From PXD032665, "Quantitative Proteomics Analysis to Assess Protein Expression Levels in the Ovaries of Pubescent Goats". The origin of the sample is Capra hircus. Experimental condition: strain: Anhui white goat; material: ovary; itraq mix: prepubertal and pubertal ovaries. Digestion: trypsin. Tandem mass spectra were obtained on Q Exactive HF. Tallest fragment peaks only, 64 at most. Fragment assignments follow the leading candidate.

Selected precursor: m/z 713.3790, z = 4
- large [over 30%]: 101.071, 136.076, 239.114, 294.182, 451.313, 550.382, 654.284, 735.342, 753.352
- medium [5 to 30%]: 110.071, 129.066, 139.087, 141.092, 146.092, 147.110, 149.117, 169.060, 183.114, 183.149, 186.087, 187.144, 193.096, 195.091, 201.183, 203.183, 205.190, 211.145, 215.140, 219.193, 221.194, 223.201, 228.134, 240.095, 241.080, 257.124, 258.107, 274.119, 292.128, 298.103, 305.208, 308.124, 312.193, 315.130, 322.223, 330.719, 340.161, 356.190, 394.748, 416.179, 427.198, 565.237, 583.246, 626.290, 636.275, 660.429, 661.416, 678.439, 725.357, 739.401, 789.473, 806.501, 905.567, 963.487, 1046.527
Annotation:
451.313	y1 +K[iTRAQ8plex]
550.382	y2 +V
678.439	y3 +Q
806.501	y4 +Q
905.567	y5 +V
239.114	b2 +TH
340.161	b3 +T
583.246	b5 +QD
292.128	b5(2+)
654.284	b6 +A
753.352	b7 +V
963.487	b9 +PL
660.429	y3-H2O
661.416	y3-NH3
789.473	y4-NH3
565.237	b5-H2O
636.275	b6-H2O
735.342	b7-H2O
1046.527	b10-H2O
626.290	a6
725.357	a7
183.149	int. PL-CO
186.087	int. GQ
187.144	int. LT-CO
211.145	int. PL
215.140	int. LT
228.134	int. VQ
240.095	int. QE-H2O
257.124	int. QQ
258.107	int. QE
294.182	int. PLT-H2O
308.124	int. SGY
312.193	int. PLT
315.130	int. QDA
356.190	int. VQQ
416.179	int. TQDA
101.071	immonium Q
110.071	immonium H
136.076	immonium Y
Likeliest peptide: THTQDAVPLTLGQEFSGYVQQVK[iTRAQ8plex], confident, 99%
PTMs: an iTRAQ 8-plex tag on K23 | Chemical formula: C120[13C]7H200N33[15N]O40 | Calculated monoisotopic mass: 2849.4866 Da | Matched intensity: 79% | Bonds covered: 11 of 22 | Neutral mass: 2849.487 Da | Residues whose order the peaks leave open: T1-H2, Q4-D5, P8-L9, T10-Y18